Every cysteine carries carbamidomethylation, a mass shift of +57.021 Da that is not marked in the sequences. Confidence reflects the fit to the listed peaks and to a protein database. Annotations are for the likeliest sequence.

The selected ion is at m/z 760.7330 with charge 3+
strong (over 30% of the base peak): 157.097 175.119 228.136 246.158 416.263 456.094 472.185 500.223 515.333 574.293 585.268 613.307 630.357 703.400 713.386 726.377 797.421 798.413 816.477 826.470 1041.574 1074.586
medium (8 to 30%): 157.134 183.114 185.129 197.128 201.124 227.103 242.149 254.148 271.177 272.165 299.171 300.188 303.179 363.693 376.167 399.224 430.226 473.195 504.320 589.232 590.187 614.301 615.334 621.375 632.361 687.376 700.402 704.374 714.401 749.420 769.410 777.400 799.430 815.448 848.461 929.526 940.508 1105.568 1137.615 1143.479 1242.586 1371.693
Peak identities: 175.119 y1 +R, 303.179 y2 +Q, 416.263 y3 +L, 515.333 y4 +V, 630.357 y5 +D, 777.400 y6 +M[Oxidation], 1105.568 y9 +TNL, 157.097 b2 +GV, 228.136 b3 +A, 299.171 b4 +A, 1041.574 y9-CH4SO, 271.177 a4
Best match: GVAALQNNFFITNLM[Oxidation]DVLQR [99%]
Backbone bonds with an ion: 10 of 19; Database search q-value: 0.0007; Residues the ladder does not order: G1-V2, L5-I11, T12-L14

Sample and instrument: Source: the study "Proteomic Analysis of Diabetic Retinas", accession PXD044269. The material is from Mus musculus. Sample details: strain: C57BL/6J; material: retina; extract: global proteome (no glycan enrichment). Peptides were generated by digestion with trypsin. Instrument: LTQ Orbitrap Velos, HCD.